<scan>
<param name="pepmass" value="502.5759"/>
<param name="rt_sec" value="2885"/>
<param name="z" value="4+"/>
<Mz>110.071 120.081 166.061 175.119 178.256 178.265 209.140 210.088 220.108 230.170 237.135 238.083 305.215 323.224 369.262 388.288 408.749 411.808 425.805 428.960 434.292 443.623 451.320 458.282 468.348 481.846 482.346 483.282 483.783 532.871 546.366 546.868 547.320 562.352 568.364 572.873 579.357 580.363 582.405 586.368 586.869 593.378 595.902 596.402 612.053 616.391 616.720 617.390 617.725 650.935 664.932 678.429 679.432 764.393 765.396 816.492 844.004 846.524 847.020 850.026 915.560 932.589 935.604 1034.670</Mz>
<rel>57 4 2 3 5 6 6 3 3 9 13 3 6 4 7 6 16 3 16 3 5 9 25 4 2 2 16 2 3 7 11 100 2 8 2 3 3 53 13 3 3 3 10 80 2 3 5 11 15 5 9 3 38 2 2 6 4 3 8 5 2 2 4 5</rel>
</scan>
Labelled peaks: 451.320 [y1]; 580.363 [y2]; 679.432 [y3]; 816.492 [y4]; 408.749 [y4(2+)]; 915.560 [y5]; 458.282 [y5(2+)]; 369.262 [b1(2+)]; 425.805 [b2(2+)]; 482.346 [b3(2+)]; 546.868 [b4(2+)]; 596.402 [b5(2+)]; 664.932 [b6(2+)]; 443.623 [b6(3+)]; 434.292 [y1-17]; 562.352 [y2-18]; 209.140 [internal VH-28]; 237.135 [internal VH]; 110.071 [immonium H]; 305.215 [tag ion]
Plausible peptides:
* [+304.2071]-K[+304.2071]IIEVHVEK[+304.2071]	0.99
Formula: C74[13C]21H162N16[15N]6O23
Precursor mass error: +1.7 ppm
Bond coverage: 8 of 8
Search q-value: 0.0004
Taxon: Mus musculus
Neutral mass: 2006.274 Da
Order not fixed by the main ion series: none

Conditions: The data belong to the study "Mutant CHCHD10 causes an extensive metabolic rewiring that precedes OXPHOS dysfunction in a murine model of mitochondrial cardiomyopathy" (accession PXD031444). The origin of the sample is Mus musculus. Sample details: material: heart. Digestion: trypsin. Spectra were acquired by HCD fragmentation; the instrument was Orbitrap Fusion Lumos.